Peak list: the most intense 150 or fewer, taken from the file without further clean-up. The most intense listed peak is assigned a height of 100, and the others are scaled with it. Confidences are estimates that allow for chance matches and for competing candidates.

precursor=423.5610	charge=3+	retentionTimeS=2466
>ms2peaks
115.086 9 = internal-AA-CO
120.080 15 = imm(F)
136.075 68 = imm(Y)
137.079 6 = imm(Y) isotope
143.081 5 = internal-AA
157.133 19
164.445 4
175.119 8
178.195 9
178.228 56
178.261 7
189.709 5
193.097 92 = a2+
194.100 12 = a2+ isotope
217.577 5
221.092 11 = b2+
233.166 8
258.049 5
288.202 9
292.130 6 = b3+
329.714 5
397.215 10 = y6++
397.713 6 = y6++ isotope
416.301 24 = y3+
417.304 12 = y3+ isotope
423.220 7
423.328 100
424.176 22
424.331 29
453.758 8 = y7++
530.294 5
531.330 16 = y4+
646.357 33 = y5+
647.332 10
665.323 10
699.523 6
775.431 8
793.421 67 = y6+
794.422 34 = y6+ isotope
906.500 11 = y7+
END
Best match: GYAAIFDDLRK
Estimated confidence: confident
Could also be: none in contention
Formula: C58H89N15O17
Mass error: +4.0 ppm
Intensity explained: 57%
Bond coverage: 7 of 10
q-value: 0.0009
Protein: Uncharacterized protein (I4F81_010392, A0ACC3CCR9)
Residues: 579-589
Observed mass: 1267.661 Da
Cleavage: one end was not made by the enzyme
Order not fixed by the main ion series: G1-Y2, L9-K11

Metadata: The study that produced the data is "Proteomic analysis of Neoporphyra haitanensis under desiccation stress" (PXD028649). The biological material was derived from Pyropia haitanensis. The sample: material: thalli; treatment: hydrated (control). Cleavage enzyme: trypsin. The instrument was Orbitrap Fusion Lumos, and the fragmentation method was HCD.